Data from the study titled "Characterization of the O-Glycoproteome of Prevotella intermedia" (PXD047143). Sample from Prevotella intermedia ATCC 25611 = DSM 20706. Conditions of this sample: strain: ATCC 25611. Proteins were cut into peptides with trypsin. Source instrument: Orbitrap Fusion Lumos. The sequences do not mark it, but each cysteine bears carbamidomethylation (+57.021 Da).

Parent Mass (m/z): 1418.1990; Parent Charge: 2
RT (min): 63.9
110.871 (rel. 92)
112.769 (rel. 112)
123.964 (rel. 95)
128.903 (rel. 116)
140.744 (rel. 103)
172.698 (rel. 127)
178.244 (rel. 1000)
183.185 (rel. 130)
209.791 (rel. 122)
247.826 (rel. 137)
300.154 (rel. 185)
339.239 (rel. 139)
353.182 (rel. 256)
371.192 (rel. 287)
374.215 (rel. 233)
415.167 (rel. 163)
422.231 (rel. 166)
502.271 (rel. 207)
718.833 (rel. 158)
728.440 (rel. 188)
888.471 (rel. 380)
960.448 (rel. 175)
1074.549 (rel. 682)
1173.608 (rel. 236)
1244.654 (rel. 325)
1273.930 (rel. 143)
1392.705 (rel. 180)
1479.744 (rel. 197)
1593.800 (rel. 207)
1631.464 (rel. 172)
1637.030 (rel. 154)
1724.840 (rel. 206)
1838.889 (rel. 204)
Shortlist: {"EGLALLNGTQNMNSFAVWCLLQAQR picked at isotope +1": "85%"}
Modified residues: only the fixed ones; Cleavages seen: 9 of 24; Neutral mass: 2834.383 Da (M+1 peak)
Fragment assignments: 300.15 is b3, 353.18 is b4-H2O, 371.19 is b4, 374.22 is y3, 502.27 is y4, 728.44 is y6, 888.47 is y7, 1074.55 is y8, 1173.61 is y9, 1244.65 is y10